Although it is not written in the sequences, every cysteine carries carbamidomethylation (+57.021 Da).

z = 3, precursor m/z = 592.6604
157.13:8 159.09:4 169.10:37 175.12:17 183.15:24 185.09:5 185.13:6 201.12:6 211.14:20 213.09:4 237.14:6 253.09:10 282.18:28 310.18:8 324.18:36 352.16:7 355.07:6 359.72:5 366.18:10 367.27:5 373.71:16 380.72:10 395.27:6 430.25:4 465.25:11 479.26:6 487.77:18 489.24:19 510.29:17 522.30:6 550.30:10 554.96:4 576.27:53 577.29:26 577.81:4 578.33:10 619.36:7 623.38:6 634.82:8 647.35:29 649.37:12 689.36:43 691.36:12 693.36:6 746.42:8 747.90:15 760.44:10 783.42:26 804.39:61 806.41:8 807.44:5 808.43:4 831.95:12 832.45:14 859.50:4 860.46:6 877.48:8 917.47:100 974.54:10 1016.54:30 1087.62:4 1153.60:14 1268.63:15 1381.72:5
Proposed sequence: LPAIIDHVLDISGQER - high, 99%
Error: +0.9 ppm
Matched intensity: 75%
Backbone bonds with an ion: 13 of 15
Protein match: Egg-specific protein (693022, Q17219)
Residues: 306-321
Measured neutral mass: 1774.959 Da
Cleavage: one end was not made by the enzyme
Order not fixed by the main ion series: G13-E15
Peak identities:
internal AI-CO: 157.13
internal PA: 169.10
y1: 175.12
a2: 183.15
internal AI: 185.13
internal IS: 201.12
b2: 211.14
internal HV: 237.14
internal DH: 253.09
b3: 282.18
internal DHV: 352.16
internal IDH: 366.18
a4: 367.27
b7++: 380.72
b4: 395.27
b8++: 430.25
internal IDHV: 465.25
internal IIDH: 479.26
y4: 489.24
internal PAIID: 510.29
y15+++: 554.96
y5: 576.27
b6: 623.38
y11++: 634.82
internal PAIIDH: 647.35
y6: 689.36
y12++: 691.36
y13++: 747.90
b7: 760.44
y14++: 783.42
y7: 804.39
y15++: 831.95
y15++ 13C: 832.45
y8: 917.47
y9: 1016.54
b10: 1087.62
y10: 1153.60
y11: 1268.63

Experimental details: The sample was sourced from Bombyx mori. Recorded for this sample: material: whole animal; time: egg, freshly laid (white); stage: egg. Enzymatic digestion was performed using trypsin. MS/MS on Orbitrap Exploris 480, fragmentation by HCD.